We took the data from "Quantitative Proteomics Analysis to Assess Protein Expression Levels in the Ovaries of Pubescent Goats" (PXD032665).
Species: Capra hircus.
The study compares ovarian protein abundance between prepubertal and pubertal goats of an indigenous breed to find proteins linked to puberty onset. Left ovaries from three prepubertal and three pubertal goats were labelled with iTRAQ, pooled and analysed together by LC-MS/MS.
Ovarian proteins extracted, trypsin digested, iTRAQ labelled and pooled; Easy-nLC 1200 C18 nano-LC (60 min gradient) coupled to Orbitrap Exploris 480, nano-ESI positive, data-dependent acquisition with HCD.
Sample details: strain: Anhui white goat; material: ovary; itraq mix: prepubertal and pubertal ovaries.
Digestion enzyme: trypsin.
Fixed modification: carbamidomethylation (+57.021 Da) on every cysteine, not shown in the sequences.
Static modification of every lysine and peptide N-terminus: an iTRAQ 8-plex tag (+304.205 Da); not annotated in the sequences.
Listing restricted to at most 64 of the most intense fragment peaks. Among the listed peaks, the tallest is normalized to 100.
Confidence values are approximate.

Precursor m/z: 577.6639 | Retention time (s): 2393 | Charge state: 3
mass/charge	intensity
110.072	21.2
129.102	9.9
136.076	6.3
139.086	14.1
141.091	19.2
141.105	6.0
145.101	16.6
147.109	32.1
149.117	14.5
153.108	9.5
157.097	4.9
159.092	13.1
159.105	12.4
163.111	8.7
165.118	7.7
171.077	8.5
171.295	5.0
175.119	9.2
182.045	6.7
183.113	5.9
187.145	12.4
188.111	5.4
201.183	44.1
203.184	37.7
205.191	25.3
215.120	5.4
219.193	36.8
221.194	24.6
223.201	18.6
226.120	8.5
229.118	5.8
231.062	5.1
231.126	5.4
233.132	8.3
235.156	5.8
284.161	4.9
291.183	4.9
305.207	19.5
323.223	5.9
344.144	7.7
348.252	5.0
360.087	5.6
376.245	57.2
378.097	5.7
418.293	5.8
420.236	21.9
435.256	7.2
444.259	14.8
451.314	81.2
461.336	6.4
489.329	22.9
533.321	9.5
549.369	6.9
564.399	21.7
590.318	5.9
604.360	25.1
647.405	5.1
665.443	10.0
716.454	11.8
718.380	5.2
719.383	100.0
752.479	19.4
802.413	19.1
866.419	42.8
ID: ALDDM(+15.99)ISTLK - high, 99%
Modified residues: oxidation on M5
Chemical formula: C61[13C]14H131N17[15N]2O24S
Neutral mass: 1729.970 Da
Order taken from the database: none
Peak assignments: internal-LDD = 344.144, a(1) = 348.252, b(1) = 376.245, internal-DDM(+15.99) = 378.097, y(1) = 451.314, a(2) = 461.336, b(2) = 489.329, y(2) = 564.399, b(3) = 604.360, y(3) = 665.443, b(4) = 719.383, y(4) = 752.479, b(5)-CH4SO = 802.413, b(5) = 866.419